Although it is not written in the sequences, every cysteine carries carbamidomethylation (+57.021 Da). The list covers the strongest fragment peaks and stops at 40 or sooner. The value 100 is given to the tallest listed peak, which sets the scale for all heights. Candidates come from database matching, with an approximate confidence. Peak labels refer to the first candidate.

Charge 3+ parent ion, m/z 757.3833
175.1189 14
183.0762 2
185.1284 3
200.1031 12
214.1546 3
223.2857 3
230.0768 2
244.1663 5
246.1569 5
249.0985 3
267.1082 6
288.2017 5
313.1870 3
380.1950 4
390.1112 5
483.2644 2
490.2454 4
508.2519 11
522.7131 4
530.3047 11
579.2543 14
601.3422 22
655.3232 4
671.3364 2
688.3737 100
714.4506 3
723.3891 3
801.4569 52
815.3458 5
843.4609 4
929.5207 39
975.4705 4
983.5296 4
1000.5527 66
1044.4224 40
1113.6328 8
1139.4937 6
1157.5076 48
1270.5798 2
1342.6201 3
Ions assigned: y1 (175.1189); y2 (288.2017); y4 (530.3047); y5 (601.3422); y6 (688.3737); y7 (801.4569); y8 (929.5207); y9 (1000.5527); y10 (1113.6328); b2 (267.1082); b3 (380.1950); b4 (508.2519); b5 (655.3232); b6 (815.3458); b8 (1044.4224); b8²⁺ (522.7131); b9 (1157.5076); b9²⁺ (579.2543); b10 (1270.5798); y6-NH3 (671.3364); y9-NH3 (983.5296); b2-H2O (249.0985); b4-H2O (490.2454); b9-H2O (1139.4937); int. LA (185.1284); int. AQ (200.1031); int. DN (230.0768); int. LAQ (313.1870)
Match: EHLQFCDNLLAQLSANQIR (confidence 99%)
Formula: C97H156N30O31S
Intensity explained: 92%
Cleavages seen: 15 of 18
Source protein: Threonine--tRNA ligase (thrS, A0A060HL75)
Location: 529-547
Protein's organism: Nitrososphaera viennensis
Precursor neutral mass: 2269.128 Da
Order not fixed by the main ion series: E1-H2, D7-N8, N16-Q17

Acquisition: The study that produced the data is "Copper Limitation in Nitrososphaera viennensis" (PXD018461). Source organism: Nitrososphaera viennensis EN76. Experimental condition: strain: EN76; material: cells; treatment: copper limitation (TETA chelator); time: 13 days; extract: TRIzol protein extract. The proteins underwent trypsin digestion. Note that the instrument was Q Exactive Plus. Charge deconvolution was applied to those fragments whose charge was readable.